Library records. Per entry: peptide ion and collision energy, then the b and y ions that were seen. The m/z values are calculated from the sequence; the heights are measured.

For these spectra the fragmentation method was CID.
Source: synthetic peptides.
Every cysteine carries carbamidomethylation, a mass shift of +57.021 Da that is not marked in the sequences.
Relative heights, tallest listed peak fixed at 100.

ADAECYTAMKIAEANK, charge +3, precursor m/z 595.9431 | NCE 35
187.0713	4	b2
258.1085	3	b3
323.1819	1	y6++
332.1928	2	y3
387.1510	6	b4
452.7497	3	y8++
461.2354	3	y4
488.2682	8	y9++
532.2725	6	y5
538.7921	8	y10++
547.1817	3	b5
571.2363	3	b10++
620.3237	12	y11++
645.3566	4	y6
700.3391	94	y12++
710.2450	1	b6
763.3367	3	b14++
764.8604	46	y13++
800.3789	100	y14++
811.2927	2	b7
820.3582	2	b15++
857.8924	14	y15++
1013.3703	1	b9

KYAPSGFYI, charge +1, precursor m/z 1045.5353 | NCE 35
363.2027	2	b3
442.2336	3	y3
460.2554	9	b4
499.2551	1	y4
547.2875	4	b5
586.2871	2	y5
604.3090	5	b6
683.3399	100	y6
751.3774	42	b7
754.3770	46	y7
914.4407	55	b8
917.4404	8	y8

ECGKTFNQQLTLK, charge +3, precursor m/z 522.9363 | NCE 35
181.1259	4	y3++
238.1021	2	b4++
260.1969	7	y2
361.2445	19	y3
362.1602	2	b6++
365.7265	9	y6++
419.1816	5	b7++
422.7480	18	y7++
474.3286	53	y4
475.1969	5	b4
483.2109	4	b8++
496.2822	5	y8++
547.2402	32	b9++
602.3872	30	y5
603.7822	5	b10++
610.8535	14	y10++
639.3643	100	y11++
730.4457	16	y6
844.4887	7	y7